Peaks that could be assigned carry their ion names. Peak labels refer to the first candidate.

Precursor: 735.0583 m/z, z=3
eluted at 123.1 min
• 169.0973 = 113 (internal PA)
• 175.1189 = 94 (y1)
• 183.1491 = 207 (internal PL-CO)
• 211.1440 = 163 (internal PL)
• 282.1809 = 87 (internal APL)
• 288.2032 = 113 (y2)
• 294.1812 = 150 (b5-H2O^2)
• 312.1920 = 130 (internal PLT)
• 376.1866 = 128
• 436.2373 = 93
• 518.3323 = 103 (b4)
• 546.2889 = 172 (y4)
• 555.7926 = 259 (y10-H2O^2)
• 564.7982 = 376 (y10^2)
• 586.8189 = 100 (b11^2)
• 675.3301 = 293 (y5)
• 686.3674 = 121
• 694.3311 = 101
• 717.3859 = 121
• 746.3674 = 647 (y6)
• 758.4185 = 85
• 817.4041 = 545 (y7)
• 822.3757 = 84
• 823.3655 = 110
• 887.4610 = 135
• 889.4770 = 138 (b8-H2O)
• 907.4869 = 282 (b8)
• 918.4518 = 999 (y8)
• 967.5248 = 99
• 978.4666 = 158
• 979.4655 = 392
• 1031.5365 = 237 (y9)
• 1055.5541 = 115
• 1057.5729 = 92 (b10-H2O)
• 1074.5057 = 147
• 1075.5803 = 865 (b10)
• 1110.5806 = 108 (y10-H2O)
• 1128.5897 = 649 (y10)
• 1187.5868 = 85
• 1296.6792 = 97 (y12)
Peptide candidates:
- KYLLSQSSPAPLTAAEEELR [0.99]
Mods: none
Formula: C97H159N25O33
Mass error: -0.1 ppm
Share of listed intensity explained: 78%
Source protein: Twinfilin-1 (Twf1, Q91YR1)
Measured neutral mass: 2202.153 Da
Order not fixed by the main ion series: K1-L4, S5-S8, P9-A10

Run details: The sample derives from Mus musculus. Experimental condition: strain: TSGFP trophoblast stem cell line; material: trophoblast stem cells; genotype: Tbl1x-3xFlag overexpression; treatment: PD0325901; dose: 3 µM; extract: anti-FLAG co-immunoprecipitation of nuclear extract, on-bead digest; method: Orbitrap Fusion Lumos. Digestion was done with trypsin. The technique used to fragment the peptides was HCD.